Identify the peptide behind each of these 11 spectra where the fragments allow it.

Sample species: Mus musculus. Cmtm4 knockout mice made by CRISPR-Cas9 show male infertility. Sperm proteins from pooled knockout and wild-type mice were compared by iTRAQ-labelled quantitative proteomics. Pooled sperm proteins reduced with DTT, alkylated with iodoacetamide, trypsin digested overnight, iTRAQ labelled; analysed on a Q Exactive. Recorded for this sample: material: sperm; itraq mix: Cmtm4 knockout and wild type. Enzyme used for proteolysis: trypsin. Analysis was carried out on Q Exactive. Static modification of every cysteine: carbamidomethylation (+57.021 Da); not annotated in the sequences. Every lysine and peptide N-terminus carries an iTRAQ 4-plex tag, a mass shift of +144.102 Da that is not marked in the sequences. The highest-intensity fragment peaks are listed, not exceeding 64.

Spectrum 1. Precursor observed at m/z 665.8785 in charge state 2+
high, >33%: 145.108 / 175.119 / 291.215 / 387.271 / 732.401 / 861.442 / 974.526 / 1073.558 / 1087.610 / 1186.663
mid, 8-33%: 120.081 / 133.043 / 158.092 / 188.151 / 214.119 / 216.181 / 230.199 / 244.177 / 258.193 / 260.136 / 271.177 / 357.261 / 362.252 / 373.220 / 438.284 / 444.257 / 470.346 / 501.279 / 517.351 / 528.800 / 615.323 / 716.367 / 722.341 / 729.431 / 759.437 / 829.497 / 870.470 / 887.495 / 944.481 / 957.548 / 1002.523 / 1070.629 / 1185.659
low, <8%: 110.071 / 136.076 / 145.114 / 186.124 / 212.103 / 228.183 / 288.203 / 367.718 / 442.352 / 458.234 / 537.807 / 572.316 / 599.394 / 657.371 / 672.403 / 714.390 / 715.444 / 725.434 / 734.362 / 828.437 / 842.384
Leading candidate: LADQSGLDVIR
Chance of being right: 0.99
Peaks accounted for: y1 = 175.119 | y2 = 288.203 | y3 = 387.271 | y6 = 672.403 | y7 = 759.437 | y8 = 887.495 | y9 = 1002.523 | y10 = 1073.558 | b1 = 258.193 | b3 = 444.257 | b4 = 572.316 | b6 = 716.367 | b8 = 944.481 | y1-NH3 = 158.092 | y2-NH3 = 271.177 | y8-NH3 = 870.470 | a1 = 230.199 | tag ion = 145.108

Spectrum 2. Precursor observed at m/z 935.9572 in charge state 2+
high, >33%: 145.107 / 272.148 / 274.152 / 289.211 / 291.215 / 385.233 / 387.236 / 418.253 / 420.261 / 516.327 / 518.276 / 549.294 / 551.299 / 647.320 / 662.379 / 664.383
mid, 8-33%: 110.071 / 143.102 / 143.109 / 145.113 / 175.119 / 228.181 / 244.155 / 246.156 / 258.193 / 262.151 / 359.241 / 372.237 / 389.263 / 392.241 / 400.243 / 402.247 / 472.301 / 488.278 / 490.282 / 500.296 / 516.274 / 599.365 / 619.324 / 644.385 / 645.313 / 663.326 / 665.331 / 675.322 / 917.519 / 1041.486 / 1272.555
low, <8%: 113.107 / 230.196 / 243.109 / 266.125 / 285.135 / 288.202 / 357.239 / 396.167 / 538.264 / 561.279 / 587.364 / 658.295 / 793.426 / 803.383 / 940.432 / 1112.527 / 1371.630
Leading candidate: LNQVCATHQHFESR
Chance of being right: 0.90
Peaks accounted for: y1 = 175.119 | y2 = 262.151 | y4 = 538.264 | y5 = 675.322 | y6 = 803.383 | y7 = 940.432 | y8 = 1041.486 | y9 = 1112.527 | y10 = 1272.555 | y11 = 1371.630 | b1 = 258.193 | b2 = 372.237 | b3 = 500.296 | b4 = 599.365 | y5-NH3 = 658.295 | a1 = 230.196 | a3 = 472.301 | H immonium = 110.071

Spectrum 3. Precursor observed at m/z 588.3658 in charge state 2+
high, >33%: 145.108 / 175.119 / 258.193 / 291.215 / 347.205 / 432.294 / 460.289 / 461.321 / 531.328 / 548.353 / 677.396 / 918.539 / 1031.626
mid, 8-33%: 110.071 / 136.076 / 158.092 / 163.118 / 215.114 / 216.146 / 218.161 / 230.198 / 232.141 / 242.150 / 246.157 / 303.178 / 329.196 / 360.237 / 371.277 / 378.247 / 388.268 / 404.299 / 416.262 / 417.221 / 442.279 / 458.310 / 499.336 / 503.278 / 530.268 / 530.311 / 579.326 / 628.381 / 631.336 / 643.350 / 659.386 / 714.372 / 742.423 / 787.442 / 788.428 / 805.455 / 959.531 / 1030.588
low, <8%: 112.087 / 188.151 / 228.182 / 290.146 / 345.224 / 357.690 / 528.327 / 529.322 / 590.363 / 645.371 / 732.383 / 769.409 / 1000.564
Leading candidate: LIQESGLK
Chance of being right: 0.85
Other possibilities: ILQESGLK (0.15)
These differ only by I and L, which have the same mass.
Peaks accounted for (best match): y1 = 291.215 | y2 = 404.299 | y3 = 461.321 | y4 = 548.353 | y5 = 677.396 | y6 = 805.455 | y7 = 918.539 | b1 = 258.193 | b2 = 371.277 | b3 = 499.336 | b4 = 628.381 | y4-NH3 = 531.328 | y5-H2O = 659.386 | y6-H2O = 787.442 | y6-NH3 = 788.428 | a1 = 230.198 | tag ion = 145.108

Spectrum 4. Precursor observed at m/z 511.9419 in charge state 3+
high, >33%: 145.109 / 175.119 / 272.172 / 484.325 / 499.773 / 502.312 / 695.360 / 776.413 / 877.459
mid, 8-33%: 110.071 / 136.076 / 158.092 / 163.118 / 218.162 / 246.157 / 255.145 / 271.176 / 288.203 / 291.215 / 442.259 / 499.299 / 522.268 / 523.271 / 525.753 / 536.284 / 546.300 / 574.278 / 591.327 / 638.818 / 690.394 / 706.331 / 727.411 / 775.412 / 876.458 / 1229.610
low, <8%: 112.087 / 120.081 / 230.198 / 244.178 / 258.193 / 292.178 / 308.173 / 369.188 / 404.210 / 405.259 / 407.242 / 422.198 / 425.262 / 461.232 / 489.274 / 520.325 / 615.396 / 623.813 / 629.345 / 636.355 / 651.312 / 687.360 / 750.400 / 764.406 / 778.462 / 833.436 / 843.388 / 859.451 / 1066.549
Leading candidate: LYDDRNEPVLR
Chance of being right: 0.99
Peaks accounted for: y1 = 175.119 | y2 = 288.203 | y4 = 484.325 | y6 = 727.411 | y7++ = 442.259 | y8++ = 499.773 | y10++ = 638.818 | b1 = 258.193 | b3 = 536.284 | b4 = 651.312 | b5++ = 404.210 | b6++ = 461.232 | b7++ = 525.753 | b8++ = 574.278 | b9++ = 623.813 | y1-NH3 = 158.092 | y2-NH3 = 271.176 | a1 = 230.198 | R-NH3 immonium = 112.087 | Y immonium = 136.076 | tag ion = 145.109

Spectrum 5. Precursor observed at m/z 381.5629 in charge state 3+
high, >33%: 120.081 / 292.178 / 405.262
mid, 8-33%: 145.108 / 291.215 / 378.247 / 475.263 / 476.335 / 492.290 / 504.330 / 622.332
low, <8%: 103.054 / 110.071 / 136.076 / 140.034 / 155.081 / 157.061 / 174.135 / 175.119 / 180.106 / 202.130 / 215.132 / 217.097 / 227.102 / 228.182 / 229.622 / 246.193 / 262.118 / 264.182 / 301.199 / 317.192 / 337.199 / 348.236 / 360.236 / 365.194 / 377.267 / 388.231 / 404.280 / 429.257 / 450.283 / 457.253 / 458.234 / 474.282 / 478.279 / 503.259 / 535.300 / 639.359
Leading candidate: FLVFNSK
Chance of being right: 0.70
Other possibilities: FIVFNSK (0.30)
These differ only by I and L, which have the same mass.
Peaks accounted for (best match): y1 = 291.215 | y2 = 378.247 | y3 = 492.290 | y4 = 639.359 | b1 = 292.178 | b2 = 405.262 | b3 = 504.330 | y2-H2O = 360.236 | y3-H2O = 474.282 | y3-NH3 = 475.263 | y4-NH3 = 622.332 | a1 = 264.182 | a2 = 377.267 | a3 = 476.335 | internal FN = 262.118 | F immonium = 120.081 | tag ion = 145.108

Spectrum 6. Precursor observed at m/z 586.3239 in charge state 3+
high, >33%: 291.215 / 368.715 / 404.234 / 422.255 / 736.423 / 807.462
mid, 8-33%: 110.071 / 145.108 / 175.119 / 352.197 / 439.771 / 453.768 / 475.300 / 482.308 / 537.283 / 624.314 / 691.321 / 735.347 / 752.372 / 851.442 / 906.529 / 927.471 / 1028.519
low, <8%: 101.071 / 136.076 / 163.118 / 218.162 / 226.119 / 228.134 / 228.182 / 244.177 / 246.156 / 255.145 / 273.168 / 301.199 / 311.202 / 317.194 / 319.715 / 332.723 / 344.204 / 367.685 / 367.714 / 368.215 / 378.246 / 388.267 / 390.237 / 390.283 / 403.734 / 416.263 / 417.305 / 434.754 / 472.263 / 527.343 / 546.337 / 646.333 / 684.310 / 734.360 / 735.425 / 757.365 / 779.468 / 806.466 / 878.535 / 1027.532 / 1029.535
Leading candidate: KFGDAVVQSDMK
Chance of being right: 0.99
Peaks accounted for: y1 = 291.215 | y2 = 422.255 | y3 = 537.283 | y4 = 624.314 | y5 = 752.372 | y6 = 851.442 | b1 = 417.305 | b3++ = 311.202 | b4 = 736.423 | b4++ = 368.715 | b5 = 807.462 | b5++ = 404.234 | b6 = 906.529 | b6++ = 453.768 | y5-H2O = 734.360 | y5-NH3 = 735.347 | y5-H2O++ = 367.685 | a5 = 779.468 | a6 = 878.535 | internal VQ = 228.134 | Q immonium = 101.071 | tag ion = 145.108

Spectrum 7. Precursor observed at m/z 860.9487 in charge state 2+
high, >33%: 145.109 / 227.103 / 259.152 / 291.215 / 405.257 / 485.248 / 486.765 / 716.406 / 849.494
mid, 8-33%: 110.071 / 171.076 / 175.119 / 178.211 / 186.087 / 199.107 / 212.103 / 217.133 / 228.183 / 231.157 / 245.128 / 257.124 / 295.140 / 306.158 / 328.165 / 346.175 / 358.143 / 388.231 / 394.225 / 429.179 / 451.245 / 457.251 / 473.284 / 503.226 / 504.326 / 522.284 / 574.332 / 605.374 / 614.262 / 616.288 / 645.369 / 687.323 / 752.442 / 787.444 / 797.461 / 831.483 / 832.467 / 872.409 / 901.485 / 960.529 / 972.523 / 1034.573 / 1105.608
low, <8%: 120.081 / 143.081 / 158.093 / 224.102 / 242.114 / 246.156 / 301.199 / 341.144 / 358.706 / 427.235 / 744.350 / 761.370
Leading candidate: NPEMAGQPFTVNK
Chance of being right: 0.99
Peaks accounted for: y1 = 291.215 | y2 = 405.257 | y3 = 504.326 | y4 = 605.374 | y5 = 752.442 | y6 = 849.494 | y8 = 1034.573 | y9 = 1105.608 | b1 = 259.152 | b3 = 485.248 | b4 = 616.288 | b5 = 687.323 | b6 = 744.350 | b7 = 872.409 | y2-NH3 = 388.231 | y6-H2O = 831.483 | y6-NH3 = 832.467 | y7-NH3 = 960.529 | a1 = 231.157 | a3 = 457.251 | internal GQ-CO = 158.093 | internal GQ = 186.087 | internal PE-CO = 199.107 | internal PF-CO = 217.133 | internal PE = 227.103 | internal PF = 245.128 | internal AGQ = 257.124 | internal PFT-H2O = 328.165 | internal PFT = 346.175 | internal PEM = 358.143 | internal PEMA = 429.179 | internal PEMAGQ = 614.262 | F immonium = 120.081 | tag ion = 145.109

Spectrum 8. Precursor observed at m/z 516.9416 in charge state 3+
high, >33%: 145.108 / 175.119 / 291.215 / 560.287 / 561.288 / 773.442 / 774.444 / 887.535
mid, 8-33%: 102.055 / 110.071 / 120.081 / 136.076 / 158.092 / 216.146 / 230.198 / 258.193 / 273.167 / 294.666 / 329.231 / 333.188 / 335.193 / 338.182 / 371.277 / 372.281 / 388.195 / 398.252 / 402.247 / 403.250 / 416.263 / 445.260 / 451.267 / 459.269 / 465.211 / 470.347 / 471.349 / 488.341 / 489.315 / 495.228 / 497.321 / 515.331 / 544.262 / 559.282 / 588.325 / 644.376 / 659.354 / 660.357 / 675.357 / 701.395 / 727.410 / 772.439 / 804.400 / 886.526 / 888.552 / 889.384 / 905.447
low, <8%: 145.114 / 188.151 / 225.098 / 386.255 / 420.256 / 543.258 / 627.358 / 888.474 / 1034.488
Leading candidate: ALSVETESHIYR
Chance of being right: 0.99
Peaks accounted for: y1 = 175.119 | y2 = 338.182 | y3 = 451.267 | y4 = 588.325 | y4++ = 294.666 | y5 = 675.357 | y6 = 804.400 | y7 = 905.447 | y8 = 1034.488 | b1 = 216.146 | b2 = 329.231 | b3 = 416.263 | b4 = 515.331 | b5 = 644.376 | y1-NH3 = 158.092 | b3-H2O = 398.252 | b4-H2O = 497.321 | b6-H2O = 727.410 | a1 = 188.151 | E immonium = 102.055 | H immonium = 110.071 | Y immonium = 136.076 | tag ion = 145.108

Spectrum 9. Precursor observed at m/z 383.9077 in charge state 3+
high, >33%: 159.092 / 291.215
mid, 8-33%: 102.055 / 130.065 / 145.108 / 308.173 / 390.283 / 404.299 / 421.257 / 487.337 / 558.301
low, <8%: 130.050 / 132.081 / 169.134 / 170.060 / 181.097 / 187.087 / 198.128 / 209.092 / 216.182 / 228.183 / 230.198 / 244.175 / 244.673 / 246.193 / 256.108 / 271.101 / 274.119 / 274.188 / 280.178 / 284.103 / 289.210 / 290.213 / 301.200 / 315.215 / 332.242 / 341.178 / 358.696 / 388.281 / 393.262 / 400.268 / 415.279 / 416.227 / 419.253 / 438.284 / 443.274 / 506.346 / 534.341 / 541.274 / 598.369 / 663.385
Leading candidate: YLIEPVK
Chance of being right: 0.99
Peaks accounted for: y1 = 291.215 | y2 = 390.283 | y3 = 487.337 | y3++ = 244.175 | b1 = 308.173 | b2 = 421.257 | b3 = 534.341 | b4 = 663.385 | y1-NH3 = 274.188 | y4-H2O = 598.369 | a1 = 280.178 | a2 = 393.262 | a3 = 506.346 | E immonium = 102.055 | tag ion = 145.108

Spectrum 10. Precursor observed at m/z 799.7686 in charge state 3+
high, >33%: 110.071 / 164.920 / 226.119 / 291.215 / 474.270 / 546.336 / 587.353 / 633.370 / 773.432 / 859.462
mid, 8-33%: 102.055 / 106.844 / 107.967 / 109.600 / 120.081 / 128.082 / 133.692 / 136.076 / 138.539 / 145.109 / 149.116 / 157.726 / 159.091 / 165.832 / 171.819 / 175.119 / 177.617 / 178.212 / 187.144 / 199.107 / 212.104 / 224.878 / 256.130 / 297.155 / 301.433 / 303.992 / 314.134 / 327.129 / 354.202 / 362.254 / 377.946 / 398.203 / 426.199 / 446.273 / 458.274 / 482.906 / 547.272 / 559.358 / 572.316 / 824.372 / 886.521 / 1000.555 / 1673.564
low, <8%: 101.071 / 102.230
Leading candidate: ESLLWINPQAELPESPSAK
Chance of being right: 0.99
Peaks accounted for: y1 = 291.215 | y2 = 362.254 | y4 = 546.336 | y5 = 633.370 | y7 = 859.462 | b3 = 474.270 | b4 = 587.353 | b5 = 773.432 | b6 = 886.521 | b7 = 1000.555 | a3 = 446.273 | a4 = 559.358 | internal NP = 212.104 | internal PQ = 226.119 | internal PSA = 256.130 | internal PQA = 297.155 | internal PES = 314.134 | internal PQAE = 426.199 | Q immonium = 101.071 | E immonium = 102.055 | W immonium = 159.091 | tag ion = 145.109

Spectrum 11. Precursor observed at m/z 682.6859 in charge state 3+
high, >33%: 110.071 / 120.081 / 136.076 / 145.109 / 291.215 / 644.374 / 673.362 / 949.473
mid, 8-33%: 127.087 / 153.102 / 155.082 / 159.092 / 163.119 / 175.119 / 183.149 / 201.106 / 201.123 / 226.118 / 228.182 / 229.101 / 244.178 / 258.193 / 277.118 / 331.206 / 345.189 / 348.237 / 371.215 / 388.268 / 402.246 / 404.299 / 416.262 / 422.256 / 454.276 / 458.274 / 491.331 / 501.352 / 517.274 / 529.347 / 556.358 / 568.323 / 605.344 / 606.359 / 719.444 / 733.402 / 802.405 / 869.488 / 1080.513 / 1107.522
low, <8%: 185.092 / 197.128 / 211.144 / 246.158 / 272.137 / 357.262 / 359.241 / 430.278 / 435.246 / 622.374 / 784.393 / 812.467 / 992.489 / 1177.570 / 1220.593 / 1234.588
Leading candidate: ITGLDPAGPMFEGVDINR
Chance of being right: 0.99
Peaks accounted for: y1 = 175.119 | y3 = 402.246 | y4 = 517.274 | y6 = 673.362 | y7 = 802.405 | y8 = 949.473 | y9 = 1080.513 | y10 = 1177.570 | y11 = 1234.588 | b1 = 258.193 | b2 = 359.241 | b3 = 416.262 | b4 = 529.347 | b5 = 644.374 | b7 = 812.467 | b8 = 869.488 | y2-NH3 = 272.137 | y7-H2O = 784.393 | a3 = 388.268 | a4 = 501.352 | internal GP-CO = 127.087 | internal GP = 155.082 | internal PM-CO = 201.106 | internal PAG = 226.118 | internal PM = 229.101 | internal FE = 277.118 | F immonium = 120.081 | tag ion = 145.109